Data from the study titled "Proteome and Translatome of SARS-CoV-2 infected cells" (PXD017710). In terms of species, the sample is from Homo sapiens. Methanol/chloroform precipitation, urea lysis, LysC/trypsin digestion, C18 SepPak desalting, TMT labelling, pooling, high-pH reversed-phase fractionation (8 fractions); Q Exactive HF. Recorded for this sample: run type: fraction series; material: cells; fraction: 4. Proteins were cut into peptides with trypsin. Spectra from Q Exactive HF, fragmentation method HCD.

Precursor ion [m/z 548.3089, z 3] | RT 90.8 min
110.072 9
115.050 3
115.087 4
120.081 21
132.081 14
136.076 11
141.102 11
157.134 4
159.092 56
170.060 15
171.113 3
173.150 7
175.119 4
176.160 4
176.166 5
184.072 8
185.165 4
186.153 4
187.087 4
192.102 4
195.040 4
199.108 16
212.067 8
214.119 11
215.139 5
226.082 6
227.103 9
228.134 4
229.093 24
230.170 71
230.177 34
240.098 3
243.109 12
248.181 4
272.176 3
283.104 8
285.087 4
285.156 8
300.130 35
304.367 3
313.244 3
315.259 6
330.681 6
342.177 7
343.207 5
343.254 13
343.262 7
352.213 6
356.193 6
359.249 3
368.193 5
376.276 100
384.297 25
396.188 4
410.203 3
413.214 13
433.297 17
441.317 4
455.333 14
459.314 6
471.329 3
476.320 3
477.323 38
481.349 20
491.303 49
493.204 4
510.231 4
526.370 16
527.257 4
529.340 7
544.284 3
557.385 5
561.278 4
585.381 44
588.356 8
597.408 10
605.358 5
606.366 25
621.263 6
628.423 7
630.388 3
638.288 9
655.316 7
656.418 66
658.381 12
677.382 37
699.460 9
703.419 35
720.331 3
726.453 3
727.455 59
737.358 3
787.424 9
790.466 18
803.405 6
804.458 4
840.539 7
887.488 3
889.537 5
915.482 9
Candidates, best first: {"NNALNQVVLWDK[TMT6plex]": "99%"}
Modified residues: a TMT 6/10/11-plex tag on K12
Formula: C71[13C]4H120N19[15N]O21
Error: +0.4 ppm
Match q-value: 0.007
Source protein: Signal peptidase complex subunit 3 (SPCS3, P61009)
Residues: 97-108
Protein's organism: Homo sapiens
Measured neutral mass: 1641.905 Da
Order taken from the database: none
Fragment ions: immonium W at 159.092, b2-17 at 212.067, b2 at 229.093, tag ion at 230.170, b3-17 at 283.104, b3 at 300.130, y3-17^2 at 330.681, internal NQV at 342.177, internal LNQ at 356.193, y1-17 at 359.249, y1 at 376.276, b4-17 at 396.188, b4 at 413.214, y2 at 491.303, b5-17 at 510.231, b5 at 527.257, b6-17 at 638.288, b6 at 655.316, y3 at 677.382, b7-17 at 737.358, y4 at 790.466, y5 at 889.537